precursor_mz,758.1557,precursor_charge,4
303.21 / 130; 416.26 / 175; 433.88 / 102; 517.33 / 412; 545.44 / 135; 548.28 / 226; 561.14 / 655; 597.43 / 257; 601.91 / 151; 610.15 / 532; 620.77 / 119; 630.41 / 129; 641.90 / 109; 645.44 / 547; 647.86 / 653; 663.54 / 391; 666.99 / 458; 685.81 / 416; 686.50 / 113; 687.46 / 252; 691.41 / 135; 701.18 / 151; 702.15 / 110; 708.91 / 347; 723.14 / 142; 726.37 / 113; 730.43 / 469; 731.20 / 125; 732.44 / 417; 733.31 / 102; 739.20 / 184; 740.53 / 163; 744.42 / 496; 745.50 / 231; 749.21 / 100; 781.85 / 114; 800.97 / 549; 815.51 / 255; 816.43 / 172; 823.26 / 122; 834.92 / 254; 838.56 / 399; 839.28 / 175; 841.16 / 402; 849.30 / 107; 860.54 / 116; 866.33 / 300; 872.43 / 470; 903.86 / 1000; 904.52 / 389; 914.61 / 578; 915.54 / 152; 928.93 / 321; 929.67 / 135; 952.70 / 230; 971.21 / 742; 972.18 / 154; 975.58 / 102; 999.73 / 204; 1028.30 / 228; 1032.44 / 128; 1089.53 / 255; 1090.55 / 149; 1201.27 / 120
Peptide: [TMTpro]-EK[TMTpro]PDDPLNYFLGGC[Carbamidomethyl]AGGLTLGAR (firm)
Modifications: a TMTpro tag on the N-terminus, a TMTpro tag on K2 and carbamidomethylation on C14 | Theoretical neutral mass: 3028.5937 Da | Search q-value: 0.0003 | Protein: NADH dehydrogenase [ubiquinone] 1 alpha subcomplex subunit 11 (NDUFA11, Q86Y39) | Protein positions: 82-104 | Protein's organism: Homo sapiens
Fragment annotation:
303.21 / 130 <y3+>; 416.26 / 175 <y4+>; 433.88 / 102 <b2++>; 517.33 / 412 <y5+>; 545.44 / 135 <y12++>; 548.28 / 226 <none>; 561.14 / 655 <none>; 597.43 / 257 <b5++>; 601.91 / 151 <y13++>; 610.15 / 532 <none>; 620.77 / 119 <none>; 630.41 / 129 <y6+>; 641.90 / 109 <none>; 645.44 / 547 <none>; 647.86 / 653 <none>; 663.54 / 391 <none>; 666.99 / 458 <none>; 685.81 / 416 <none>; 686.50 / 113 <none>; 687.46 / 252 <y7+>; 691.41 / 135 <none>; 701.18 / 151 <none>; 702.15 / 110 <none>; 708.91 / 347 <none>; 723.14 / 142 <none>; 726.37 / 113 <y8-H2O+>; 730.43 / 469 <none>; 731.20 / 125 <none>; 732.44 / 417 <none>; 733.31 / 102 <none>; 739.20 / 184 <none>; 740.53 / 163 <none>; 744.42 / 496 <y8+>; 745.50 / 231 <y8+ 13C>; 749.21 / 100 <none>; 781.85 / 114 <none>; 800.97 / 549 <none>; 815.51 / 255 <y9+>; 816.43 / 172 <y9+ 13C>; 823.26 / 122 <none>; 834.92 / 254 <none>; 838.56 / 399 <a2+>; 839.28 / 175 <none>; 841.16 / 402 <b9++>; 849.30 / 107 <none>; 860.54 / 116 <none>; 866.33 / 300 <y22+++>; 872.43 / 470 <none>; 903.86 / 1000 <none>; 904.52 / 389 <none>; 914.61 / 578 <b10++>; 915.54 / 152 <none>; 928.93 / 321 <none>; 929.67 / 135 <none>; 952.70 / 230 <none>; 971.21 / 742 <b11++>; 972.18 / 154 <none>; 975.58 / 102 <y10+>; 999.73 / 204 <b12++>; 1028.30 / 228 <b13++>; 1032.44 / 128 <y11+>; 1089.53 / 255 <y12+>; 1090.55 / 149 <y12+ 13C>; 1201.27 / 120 <none>

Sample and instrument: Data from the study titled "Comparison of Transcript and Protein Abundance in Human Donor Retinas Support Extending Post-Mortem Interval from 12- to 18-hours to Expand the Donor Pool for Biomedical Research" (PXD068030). The sample comes from Homo sapiens. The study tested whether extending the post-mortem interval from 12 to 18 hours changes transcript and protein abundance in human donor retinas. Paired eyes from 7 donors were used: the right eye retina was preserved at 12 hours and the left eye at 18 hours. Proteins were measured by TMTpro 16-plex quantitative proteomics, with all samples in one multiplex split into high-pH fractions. Sample details: material: retina (macular punch inferior to fovea); mixed in multiplex: post-mortem interval 12 h and 18 h, 7 donors; fraction: high pH fraction 32% acetonitrile. The enzyme used for digestion was trypsin. Measured on Orbitrap Eclipse (CID). Fragment m/z values are accurate only to about 0.5.